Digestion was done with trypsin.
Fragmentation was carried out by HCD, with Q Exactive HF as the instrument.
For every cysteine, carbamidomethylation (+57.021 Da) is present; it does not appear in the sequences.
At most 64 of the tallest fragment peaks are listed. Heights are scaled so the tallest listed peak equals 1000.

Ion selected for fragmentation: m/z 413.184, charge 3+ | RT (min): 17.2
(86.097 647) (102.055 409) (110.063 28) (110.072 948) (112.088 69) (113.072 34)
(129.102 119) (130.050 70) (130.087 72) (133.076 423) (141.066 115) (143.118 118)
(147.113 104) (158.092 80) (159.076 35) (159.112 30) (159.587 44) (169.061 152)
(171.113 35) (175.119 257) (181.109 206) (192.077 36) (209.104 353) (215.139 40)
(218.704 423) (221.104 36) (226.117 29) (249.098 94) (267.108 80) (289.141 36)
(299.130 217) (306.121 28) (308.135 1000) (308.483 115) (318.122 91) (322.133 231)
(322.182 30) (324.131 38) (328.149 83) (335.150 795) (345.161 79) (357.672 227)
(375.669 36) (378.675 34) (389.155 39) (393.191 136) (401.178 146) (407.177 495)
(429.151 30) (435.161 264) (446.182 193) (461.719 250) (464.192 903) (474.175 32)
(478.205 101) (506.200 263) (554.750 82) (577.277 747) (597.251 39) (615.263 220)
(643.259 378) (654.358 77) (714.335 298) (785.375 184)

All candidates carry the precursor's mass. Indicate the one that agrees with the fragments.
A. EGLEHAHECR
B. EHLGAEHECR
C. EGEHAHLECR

C, EGEHAHLECR. The counts of b and y ions that match are 4 for A, 5 for B and 11 for C.

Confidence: confident, 99%
Ions assigned: y1 = 175.119, y2 = 335.150, y3 = 464.192, y4 = 577.277, y4(2+) = 289.141, y5 = 714.335, y5(2+) = 357.672, y6 = 785.375, y6(2+) = 393.191, y7(2+) = 461.719, y9(2+) = 554.750, y1-NH3 = 158.092, y2-NH3 = 318.122, y3-H2O = 446.182, b2-H2O = 169.061, b4-H2O = 435.161, b5-H2O = 506.200, b6-H2O = 643.259, b6-H2O(2+) = 322.133, b7-H2O(2+) = 378.675, a1 = 102.055, a2 = 159.076, p-H2O(3+) = 407.177, int(HA-CO) = 181.109, int(HA) = 209.104, int(EH-H2O) = 249.098, int(EH) = 267.108, int(GEH-H2O) = 306.121, int(GEH) = 324.131, imm. L/I = 86.097, imm. H = 110.072, imm. R-NH3 = 112.088